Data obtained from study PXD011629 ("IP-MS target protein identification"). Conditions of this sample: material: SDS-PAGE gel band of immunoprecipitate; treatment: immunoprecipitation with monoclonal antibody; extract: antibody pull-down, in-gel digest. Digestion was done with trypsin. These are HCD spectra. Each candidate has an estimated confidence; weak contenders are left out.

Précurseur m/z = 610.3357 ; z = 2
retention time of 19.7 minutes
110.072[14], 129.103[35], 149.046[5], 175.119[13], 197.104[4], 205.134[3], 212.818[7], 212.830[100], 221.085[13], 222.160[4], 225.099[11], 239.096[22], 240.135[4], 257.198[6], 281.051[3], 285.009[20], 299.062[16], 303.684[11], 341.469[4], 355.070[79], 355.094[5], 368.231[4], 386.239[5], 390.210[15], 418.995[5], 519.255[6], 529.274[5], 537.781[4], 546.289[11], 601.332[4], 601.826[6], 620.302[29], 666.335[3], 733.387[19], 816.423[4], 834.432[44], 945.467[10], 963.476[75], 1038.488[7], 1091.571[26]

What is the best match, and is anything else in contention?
{"KKETITESAGR": 0.99}

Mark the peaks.
175.12 → y1
257.20 → b2
368.23 → b3-H2O
386.24 → b3
390.21 → y4
519.26 → y5
537.78 → y10-NH3^2+
546.29 → y10^2+
601.33 → prec-H2O^2+
601.83 → prec-NH3^2+
620.30 → y6
733.39 → y7
816.42 → y8-H2O
834.43 → y8
945.47 → y9-H2O
963.48 → y9
1091.57 → y10

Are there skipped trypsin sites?
2 altogether: after K1 and K2.

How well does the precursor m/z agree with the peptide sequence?
Calculation gives m/z 610.3357, hence an error of 0.0 ppm.

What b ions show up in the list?
b2 and b3.